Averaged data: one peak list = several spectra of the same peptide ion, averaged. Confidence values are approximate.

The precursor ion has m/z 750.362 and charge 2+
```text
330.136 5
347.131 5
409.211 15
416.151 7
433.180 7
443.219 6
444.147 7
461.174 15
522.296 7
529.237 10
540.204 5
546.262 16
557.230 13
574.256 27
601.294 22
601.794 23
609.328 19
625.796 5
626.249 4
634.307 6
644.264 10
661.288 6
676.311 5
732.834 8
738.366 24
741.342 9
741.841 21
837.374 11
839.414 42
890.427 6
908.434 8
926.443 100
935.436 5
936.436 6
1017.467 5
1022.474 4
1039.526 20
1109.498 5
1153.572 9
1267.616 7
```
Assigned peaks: {"409.211": "y3", "522.296": "y4", "609.328": "y5", "738.366": "y6", "839.414": "y7", "926.443": "y8", "1039.526": "y9", "1153.572": "y10", "1267.616": "y11", "634.307": "y11++", "347.131": "b3", "461.174": "b4", "574.256": "b5", "661.288": "b6", "908.434": "y8-H2O", "625.796": "y11-NH3++", "676.311": "y12-NH3++", "444.147": "b4-NH3", "557.230": "b5-NH3", "644.264": "b6-NH3", "433.180": "a4", "546.262": "a5", "741.342": "p-H2O++", "741.841": "p-NH3++", "330.136": "int(TNN)", "443.219": "int(TNNL)"}
Candidates:
  MTNNLSTESIFSR (99%)
Monoisotopic mass: 1498.7086 Da; Bond coverage: 9 of 12

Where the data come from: Source species: Zea mays. The technique used to fragment the peptides was CID.